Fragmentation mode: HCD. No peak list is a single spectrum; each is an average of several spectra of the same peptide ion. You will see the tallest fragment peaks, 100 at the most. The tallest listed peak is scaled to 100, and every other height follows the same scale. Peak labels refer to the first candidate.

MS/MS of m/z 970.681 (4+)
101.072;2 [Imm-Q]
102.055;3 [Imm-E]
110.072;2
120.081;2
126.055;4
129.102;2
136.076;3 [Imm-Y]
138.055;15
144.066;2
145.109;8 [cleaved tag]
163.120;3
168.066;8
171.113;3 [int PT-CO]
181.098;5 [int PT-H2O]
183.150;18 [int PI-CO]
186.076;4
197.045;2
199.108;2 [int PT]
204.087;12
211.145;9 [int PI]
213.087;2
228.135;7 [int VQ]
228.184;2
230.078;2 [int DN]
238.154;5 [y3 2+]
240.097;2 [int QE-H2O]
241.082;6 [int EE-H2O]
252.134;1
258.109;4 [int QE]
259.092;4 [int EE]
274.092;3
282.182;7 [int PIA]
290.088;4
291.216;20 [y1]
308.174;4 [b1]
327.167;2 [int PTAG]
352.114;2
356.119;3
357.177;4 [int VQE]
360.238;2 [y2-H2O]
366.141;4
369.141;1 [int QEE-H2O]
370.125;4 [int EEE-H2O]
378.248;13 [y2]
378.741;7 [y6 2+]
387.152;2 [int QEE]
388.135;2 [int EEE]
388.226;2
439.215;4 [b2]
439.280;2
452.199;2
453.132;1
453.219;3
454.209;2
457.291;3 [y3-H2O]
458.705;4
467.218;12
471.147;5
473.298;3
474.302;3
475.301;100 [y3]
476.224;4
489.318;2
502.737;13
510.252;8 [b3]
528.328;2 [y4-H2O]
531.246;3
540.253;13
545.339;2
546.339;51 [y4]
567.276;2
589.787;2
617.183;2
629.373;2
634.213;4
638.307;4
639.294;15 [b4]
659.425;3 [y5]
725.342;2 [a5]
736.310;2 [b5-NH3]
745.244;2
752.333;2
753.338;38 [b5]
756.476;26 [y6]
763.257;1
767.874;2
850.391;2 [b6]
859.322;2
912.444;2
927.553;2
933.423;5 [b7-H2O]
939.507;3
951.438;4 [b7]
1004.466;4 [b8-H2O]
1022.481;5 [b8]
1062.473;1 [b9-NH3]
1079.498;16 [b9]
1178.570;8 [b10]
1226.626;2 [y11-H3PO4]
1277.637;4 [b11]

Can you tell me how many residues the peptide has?
Its length is 32 residues.

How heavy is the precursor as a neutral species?
The calculation (m/z − 1.00728) × 4 returns 3878.695 Da.

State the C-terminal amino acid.
That is lysine (K).

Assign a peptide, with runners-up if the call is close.
- [+144.1021]-YMAENPTAGVVQEEEEDNLEYDS[+79.9663]DGNPIAPSK[+144.1021]: probable, 90%
- [+144.1021]-YMAENPTAGVVQEEEEDNLEY[+79.9663]DSDGNPIAPSK[+144.1021]: unlikely, 10%
Positional isomers that this scan does not fully resolve.